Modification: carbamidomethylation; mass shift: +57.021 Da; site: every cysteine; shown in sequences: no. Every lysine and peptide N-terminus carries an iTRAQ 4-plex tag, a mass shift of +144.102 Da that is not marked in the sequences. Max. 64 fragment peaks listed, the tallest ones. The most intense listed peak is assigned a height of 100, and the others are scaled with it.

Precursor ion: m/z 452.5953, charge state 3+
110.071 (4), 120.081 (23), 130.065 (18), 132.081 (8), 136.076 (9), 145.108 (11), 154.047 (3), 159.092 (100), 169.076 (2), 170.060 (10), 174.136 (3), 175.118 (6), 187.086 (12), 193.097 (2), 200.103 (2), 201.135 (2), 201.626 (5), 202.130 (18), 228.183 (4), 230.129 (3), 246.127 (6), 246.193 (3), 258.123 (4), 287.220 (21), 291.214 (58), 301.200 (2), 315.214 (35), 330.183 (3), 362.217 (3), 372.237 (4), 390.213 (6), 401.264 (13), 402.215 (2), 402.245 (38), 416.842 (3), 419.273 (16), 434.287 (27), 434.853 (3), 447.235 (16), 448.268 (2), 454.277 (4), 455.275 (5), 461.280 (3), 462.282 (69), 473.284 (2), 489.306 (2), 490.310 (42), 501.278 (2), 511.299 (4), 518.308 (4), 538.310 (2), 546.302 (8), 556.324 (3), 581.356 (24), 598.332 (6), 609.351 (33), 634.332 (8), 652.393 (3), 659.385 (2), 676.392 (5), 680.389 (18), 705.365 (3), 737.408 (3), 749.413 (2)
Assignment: GIFFAWAQK, 99%
Elemental formula: C62[13C]6H98N14[15N]2O13
Calculated mass: 1354.7641 Da
Error: -0.0 ppm
Share of listed intensity explained: 75%
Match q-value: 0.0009
Organism: Mus musculus
Order not shown by the fragments: none
Peak assignments:
110.071 4 n/a
120.081 23 immonium F
130.065 18 n/a
132.081 8 n/a
136.076 9 n/a
145.108 11 tag ion
154.047 3 n/a
159.092 100 immonium W
169.076 2 n/a
170.060 10 n/a
174.136 3 a1
175.118 6 n/a
187.086 12 n/a
193.097 2 n/a
200.103 2 int. AQ
201.135 2 n/a
201.626 5 y2-NH3++
202.130 18 b1
228.183 4 n/a
230.129 3 int. AW-CO
246.127 6 n/a
246.193 3 n/a
258.123 4 int. AW
287.220 21 a2
291.214 58 y1
301.200 2 n/a
315.214 35 b2
330.183 3 y4-NH3++
362.217 3 n/a
372.237 4 n/a
390.213 6 n/a
401.264 13 y2-H2O
402.215 2 n/a
402.245 38 y2-NH3
416.842 3 n/a
419.273 16 y2
434.287 27 a3
434.853 3 n/a
447.235 16 n/a
448.268 2 n/a
454.277 4 n/a
455.275 5 n/a
461.280 3 n/a
462.282 69 b3
473.284 2 y3-NH3
489.306 2 n/a
490.310 42 y3
501.278 2 n/a
511.299 4 n/a
518.308 4 n/a
538.310 2 n/a
546.302 8 n/a
556.324 3 n/a
581.356 24 a4
598.332 6 n/a
609.351 33 b4
634.332 8 n/a
652.393 3 a5
659.385 2 n/a
676.392 5 y4
680.389 18 b5
705.365 3 n/a
737.408 3 n/a
749.413 2 n/a

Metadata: The sample under study is from Mus musculus. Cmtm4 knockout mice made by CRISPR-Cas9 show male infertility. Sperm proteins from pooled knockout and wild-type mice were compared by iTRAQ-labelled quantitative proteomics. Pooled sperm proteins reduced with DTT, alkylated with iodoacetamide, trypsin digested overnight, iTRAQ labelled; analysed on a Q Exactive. Recorded for this sample: material: sperm; itraq mix: Cmtm4 knockout and wild type. Protein digestion was performed with trypsin. Mass spectrometer: Q Exactive.